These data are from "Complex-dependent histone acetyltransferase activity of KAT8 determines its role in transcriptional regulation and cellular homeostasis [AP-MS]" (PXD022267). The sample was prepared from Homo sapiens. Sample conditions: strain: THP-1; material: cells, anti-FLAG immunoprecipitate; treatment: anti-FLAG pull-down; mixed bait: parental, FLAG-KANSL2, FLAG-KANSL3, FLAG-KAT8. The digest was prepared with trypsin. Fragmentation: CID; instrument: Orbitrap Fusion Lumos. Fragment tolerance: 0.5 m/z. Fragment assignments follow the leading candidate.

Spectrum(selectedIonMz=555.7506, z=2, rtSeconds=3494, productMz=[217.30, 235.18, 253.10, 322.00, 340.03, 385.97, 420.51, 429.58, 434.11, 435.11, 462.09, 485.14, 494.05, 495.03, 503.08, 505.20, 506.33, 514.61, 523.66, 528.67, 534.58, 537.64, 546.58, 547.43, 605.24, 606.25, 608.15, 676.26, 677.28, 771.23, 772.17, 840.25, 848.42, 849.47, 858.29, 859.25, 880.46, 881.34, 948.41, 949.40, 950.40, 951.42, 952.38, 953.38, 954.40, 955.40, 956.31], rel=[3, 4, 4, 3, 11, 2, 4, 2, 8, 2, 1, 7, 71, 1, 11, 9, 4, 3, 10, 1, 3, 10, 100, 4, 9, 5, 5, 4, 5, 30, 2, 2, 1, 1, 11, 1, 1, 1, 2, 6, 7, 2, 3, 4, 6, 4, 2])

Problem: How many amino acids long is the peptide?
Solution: 7 residues long.

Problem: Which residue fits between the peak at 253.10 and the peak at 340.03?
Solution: The distance between the peaks is 86.93, which fits the residue mass of serine (S), 87.03.

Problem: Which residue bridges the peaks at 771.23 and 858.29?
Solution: The match is serine (S): gap 87.06, residue mass 87.03.

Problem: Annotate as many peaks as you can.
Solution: y2 at 253.10, y3-H2O at 322.00, y3 at 340.03, y4-H2O at 485.14, y4 at 503.08, p-H2O++ at 546.58, b3 at 608.15, b4 at 771.23, b4 M+1 at 772.17, b5-H2O at 840.25, b5 at 858.29, b5 M+1 at 859.25

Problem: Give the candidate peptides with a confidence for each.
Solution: (tmtpro)-DSTYSM(ox)S 0.95

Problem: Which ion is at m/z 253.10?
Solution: That peak, m/z 253.10, is y2: the last 2 residues (MS), charge 1+.

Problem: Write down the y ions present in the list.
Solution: y2, y3 and y4.

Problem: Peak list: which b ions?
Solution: b3, b4 and b5.

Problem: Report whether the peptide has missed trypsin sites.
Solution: Zero missed sites.